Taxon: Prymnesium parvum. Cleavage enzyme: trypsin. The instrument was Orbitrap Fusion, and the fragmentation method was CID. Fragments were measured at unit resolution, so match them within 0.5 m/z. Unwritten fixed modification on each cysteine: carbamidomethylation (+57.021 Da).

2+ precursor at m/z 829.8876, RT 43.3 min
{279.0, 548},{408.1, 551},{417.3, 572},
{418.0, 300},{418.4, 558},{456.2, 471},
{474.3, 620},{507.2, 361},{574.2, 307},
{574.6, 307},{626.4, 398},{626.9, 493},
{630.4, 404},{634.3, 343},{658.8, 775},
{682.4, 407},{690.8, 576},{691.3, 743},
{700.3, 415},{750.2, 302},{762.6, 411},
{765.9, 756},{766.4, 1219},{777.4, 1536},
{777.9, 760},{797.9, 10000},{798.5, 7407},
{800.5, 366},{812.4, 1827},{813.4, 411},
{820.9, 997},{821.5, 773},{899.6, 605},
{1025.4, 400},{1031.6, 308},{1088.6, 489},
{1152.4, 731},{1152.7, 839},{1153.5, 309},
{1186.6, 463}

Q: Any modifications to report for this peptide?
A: Yes, the peptide has oxidation on M8 and oxidation on M11.

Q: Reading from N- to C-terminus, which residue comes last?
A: Lysine [K].

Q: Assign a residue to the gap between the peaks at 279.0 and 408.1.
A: That is a gap of 129.1, so it matches glutamate (E) (residue mass 129.0).

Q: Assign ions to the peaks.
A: 279.0 -> b2 | 408.1 -> b3 | 507.2 -> b4 | 626.4 -> y11++ | 634.3 -> y5 | 690.8 -> y12++ | 750.2 -> b7 | 762.6 -> y6 | 820.9 -> precursor-H2O++ | 1025.4 -> b9 | 1152.7 -> y10

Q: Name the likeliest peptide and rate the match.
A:
1) YDEVGGEM[+15.9949]KNM[+15.9949]LIK - 99%

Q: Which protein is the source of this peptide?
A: Tr-type G domain-containing protein (AB1Y20_019518, A0AB34JRC3), residues 177 to 190.